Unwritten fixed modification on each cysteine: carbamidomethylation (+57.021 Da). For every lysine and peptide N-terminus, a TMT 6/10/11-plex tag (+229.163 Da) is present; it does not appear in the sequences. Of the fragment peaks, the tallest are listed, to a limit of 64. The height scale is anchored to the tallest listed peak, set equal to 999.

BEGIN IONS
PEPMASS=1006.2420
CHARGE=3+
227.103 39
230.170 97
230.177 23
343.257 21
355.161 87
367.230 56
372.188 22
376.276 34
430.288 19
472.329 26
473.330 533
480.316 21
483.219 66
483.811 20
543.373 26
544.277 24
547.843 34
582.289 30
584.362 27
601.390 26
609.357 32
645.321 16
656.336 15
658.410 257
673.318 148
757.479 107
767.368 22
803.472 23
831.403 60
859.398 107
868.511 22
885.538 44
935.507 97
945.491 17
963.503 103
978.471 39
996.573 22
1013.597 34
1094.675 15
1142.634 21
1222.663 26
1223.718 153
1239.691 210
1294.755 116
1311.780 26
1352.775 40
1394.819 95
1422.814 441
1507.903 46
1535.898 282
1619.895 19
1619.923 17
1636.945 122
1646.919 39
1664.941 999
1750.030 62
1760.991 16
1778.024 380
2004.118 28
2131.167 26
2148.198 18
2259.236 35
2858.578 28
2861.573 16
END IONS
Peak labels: y1 +K (376.276); y2 +P (473.330); y3 +Q (601.390); y4 +G (658.410); y5 +V (757.479); y6 +Q (885.538); y7 +Q (1013.597); y8 +E (1142.634); y9 +P (1239.691); y10 +L (1352.775); b1 +H (367.230); b2 +L (480.316); b3 +E (609.357); b4²⁺ +K (483.811); b5 +Q (1094.675); b5²⁺ (547.843); b6 +E (1223.718); b7 +A (1294.755); b8 +Q (1422.814); b9 +L (1535.898); b10 +E (1664.941); b11 +L (1778.024); b13 +PE (2004.118); y3-NH3 (584.362); y6-NH3 (868.511); y7-NH3 (996.573); y9-NH3 (1222.663); b10-H2O (1646.919); b11-NH3 (1760.991); a8 (1394.819); a9 (1507.903); a10 (1636.945); a11 (1750.030); int PE (227.103); int PEQ (355.161); int PEQQ (483.219); int PEQQV (582.289); cleaved tag (230.170)
Best hit: HLEKQEAQLELPEQQVGQPK [near certain, 99%]
Mods: only the fixed ones
Monoisotopic mass: 3015.6962 Da
Explained intensity: 82%
Cleavages seen: 19 of 19
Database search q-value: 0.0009
Protein's organism: Homo sapiens
Measured neutral mass: 3015.704 Da
Residues whose order the peaks leave open: none

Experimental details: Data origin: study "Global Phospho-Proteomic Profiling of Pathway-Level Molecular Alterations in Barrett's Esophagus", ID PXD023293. Sample organism: Homo sapiens. The sample: material: esophageal biopsy; multiplexed: Barrett's esophagus, paired adjacent normal and non-Barrett's control biopsies. Cleaved with trypsin. The spectra were recorded on Q Exactive HF-X. Fragment peaks have been charge-reduced to 1+ wherever their charge could be determined.